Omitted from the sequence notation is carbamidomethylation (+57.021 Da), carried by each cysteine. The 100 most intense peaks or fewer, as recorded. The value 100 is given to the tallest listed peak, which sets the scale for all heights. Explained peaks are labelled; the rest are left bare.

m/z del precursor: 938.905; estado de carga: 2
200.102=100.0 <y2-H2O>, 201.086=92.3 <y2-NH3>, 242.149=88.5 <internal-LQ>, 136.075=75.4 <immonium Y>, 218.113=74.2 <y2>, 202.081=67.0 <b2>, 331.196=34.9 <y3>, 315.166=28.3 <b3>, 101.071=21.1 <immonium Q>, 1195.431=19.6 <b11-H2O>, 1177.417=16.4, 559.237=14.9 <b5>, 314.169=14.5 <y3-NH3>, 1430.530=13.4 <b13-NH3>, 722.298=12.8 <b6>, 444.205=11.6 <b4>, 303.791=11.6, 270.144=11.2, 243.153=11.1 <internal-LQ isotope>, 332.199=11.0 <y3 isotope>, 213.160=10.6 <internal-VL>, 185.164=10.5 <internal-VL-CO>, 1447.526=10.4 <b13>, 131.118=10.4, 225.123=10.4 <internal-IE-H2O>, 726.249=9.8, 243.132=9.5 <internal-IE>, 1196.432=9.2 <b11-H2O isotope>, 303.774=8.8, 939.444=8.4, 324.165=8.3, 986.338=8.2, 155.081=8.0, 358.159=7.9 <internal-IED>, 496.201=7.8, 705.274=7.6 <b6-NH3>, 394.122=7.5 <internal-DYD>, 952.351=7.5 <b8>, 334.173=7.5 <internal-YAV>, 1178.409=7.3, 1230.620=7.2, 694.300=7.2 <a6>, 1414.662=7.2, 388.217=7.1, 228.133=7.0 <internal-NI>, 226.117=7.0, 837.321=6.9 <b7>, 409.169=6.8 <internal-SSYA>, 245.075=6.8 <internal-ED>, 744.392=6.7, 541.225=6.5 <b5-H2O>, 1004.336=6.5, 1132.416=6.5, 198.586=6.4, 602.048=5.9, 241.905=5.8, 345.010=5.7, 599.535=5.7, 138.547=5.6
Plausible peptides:
- SNIEDYDDSSSYAVLQA (confidence 99%)
Monoisotopic mass: 1875.8010 Da; Explained intensity: 81%; Backbone bonds with an ion: 10 of 16; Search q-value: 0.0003; Neutral mass: 1875.795 Da; Cleavage: one end was not made by the enzyme

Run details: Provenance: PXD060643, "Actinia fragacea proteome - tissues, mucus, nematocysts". In terms of species, the sample is from Actinia fragacea. Experimental condition: extract: SDT buffer protein extract, trypsin digest. Digested with trypsin. Data were collected with HCD fragmentation on Q Exactive HF.